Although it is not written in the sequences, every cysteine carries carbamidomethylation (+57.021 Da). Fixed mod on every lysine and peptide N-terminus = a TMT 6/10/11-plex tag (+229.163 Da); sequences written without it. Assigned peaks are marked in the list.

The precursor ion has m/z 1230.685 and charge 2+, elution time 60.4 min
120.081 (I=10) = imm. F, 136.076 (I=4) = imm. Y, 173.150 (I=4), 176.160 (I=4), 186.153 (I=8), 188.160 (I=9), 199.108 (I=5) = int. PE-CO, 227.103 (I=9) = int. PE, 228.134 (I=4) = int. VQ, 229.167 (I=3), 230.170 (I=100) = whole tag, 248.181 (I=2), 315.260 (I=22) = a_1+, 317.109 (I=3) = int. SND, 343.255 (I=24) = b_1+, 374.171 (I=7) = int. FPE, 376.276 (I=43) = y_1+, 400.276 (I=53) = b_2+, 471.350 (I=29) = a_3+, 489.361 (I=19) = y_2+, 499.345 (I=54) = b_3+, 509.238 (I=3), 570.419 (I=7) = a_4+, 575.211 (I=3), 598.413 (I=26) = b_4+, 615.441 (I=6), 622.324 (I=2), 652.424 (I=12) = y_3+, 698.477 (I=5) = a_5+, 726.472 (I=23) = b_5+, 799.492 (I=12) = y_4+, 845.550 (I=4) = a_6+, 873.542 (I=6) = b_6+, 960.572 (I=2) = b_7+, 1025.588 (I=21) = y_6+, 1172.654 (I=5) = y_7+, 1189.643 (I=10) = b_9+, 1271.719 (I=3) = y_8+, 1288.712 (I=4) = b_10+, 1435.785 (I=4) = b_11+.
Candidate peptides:
1. IGVVQFSNDVFPEFYLK [confident]
Modifications: only the fixed ones
Elemental formula: C113[13C]8H180N22[15N]2O30
Matched intensity: 92%
Cleavages seen: 14 of 16
From protein: Collagen alpha-3(VI) chain (Col6a3, E9PWQ3)
Position in protein: 1472-1488
Neutral mass: 2459.355 Da
Residues whose order the peaks leave open: N8-D9, P12-E13

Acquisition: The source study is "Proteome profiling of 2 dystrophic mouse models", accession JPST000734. The specimen is from Mus musculus. For digestion, trypsin was used. Mass spectrometer Q Exactive, fragmentation HCD.